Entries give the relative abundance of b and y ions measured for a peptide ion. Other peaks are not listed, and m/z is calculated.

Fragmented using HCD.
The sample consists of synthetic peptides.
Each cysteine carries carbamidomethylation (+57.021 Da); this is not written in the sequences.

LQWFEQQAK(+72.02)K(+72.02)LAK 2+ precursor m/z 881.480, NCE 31
147.113|255 y1
218.150|356 y2
242.150|1000 b2
331.234|132 y3
428.229|306 b3
531.350|181 y4
594.335|46 y9^2
731.466|182 y5
760.909|25 y11^2
802.503|241 y6
808.428|8 b12^2
824.938|9 y12^2
832.399|10 b6
930.562|97 y7
960.457|2 b7
1031.495|30 b8
1058.620|284 y8
1187.663|307 y9
1231.611|14 b9
1334.731|143 y10
1520.811|150 y11

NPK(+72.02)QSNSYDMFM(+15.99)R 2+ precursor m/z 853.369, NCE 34
175.119|469 y1
212.103|125 b2
412.219|1000 b3
469.223|153 y3
540.278|182 b4
600.263|355 y4
627.310|100 b5
715.290|199 y5
747.821|96 y11^2
796.348|201 y12^2
878.354|218 y6
965.386|330 y7
1079.428|386 y8
1166.460|823 y9
1294.519|992 y10
1494.635|169 y11

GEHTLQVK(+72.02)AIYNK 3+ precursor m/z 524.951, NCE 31
131.081|10 y2^2
147.113|281 y1
187.071|21 b2
212.613|10 y3^2
261.156|521 y2
269.155|17 y4^2
304.674|28 y5^2
324.130|135 b3
333.664|29 b6^2
383.198|26 b7^2
404.732|65 y6^2
424.219|772 y3
425.178|347 b4
454.266|62 y7^2
483.256|44 b8^2
518.775|67 b9^2
537.303|444 y4
538.262|292 b5
608.340|1000 y5
666.321|571 b6
693.891|24 y11^2
758.412|6 y12^2
765.389|507 b7
808.456|414 y6
907.525|157 y7
965.505|51 b8
1035.583|2 y8
1036.542|65 b9
1148.667|4 y9
1149.626|5 b10